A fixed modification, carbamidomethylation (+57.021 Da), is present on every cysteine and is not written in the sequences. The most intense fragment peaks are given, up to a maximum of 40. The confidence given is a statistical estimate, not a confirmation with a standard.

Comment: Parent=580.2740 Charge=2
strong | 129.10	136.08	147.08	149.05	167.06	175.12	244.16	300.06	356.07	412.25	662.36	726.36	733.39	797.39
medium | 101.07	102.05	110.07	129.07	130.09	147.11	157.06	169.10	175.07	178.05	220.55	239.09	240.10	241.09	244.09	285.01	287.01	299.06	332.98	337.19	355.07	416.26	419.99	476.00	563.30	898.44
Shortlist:
1. SSSTAYM(ox)QLR, probability 0.99
Chemical formula: C47H78N14O18S
Calculated monoisotopic mass: 1158.5339 Da
Precursor mass error: -0.4 ppm
Backbone bonds with an ion: 7 of 9
Residues whose order the peaks leave open: Q8-L9
Ion assignments:
101.07 → Q immonium
136.08 → Y immonium
147.08 → a(2)
157.06 → b(2)-H2O
175.07 → b(2)
175.12 → y(1)
244.09 → b(3)-H2O
416.26 → y(3)
563.30 → y(4)
662.36 → y(5)-CH4SO
726.36 → y(5)
733.39 → y(6)-CH4SO
797.39 → y(6)
898.44 → y(7)

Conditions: Proteins were digested with trypsin. The mass spectrometer was Orbitrap Fusion. Where isotope peaks gave a fragment's charge, it was converted to its singly charged m/z.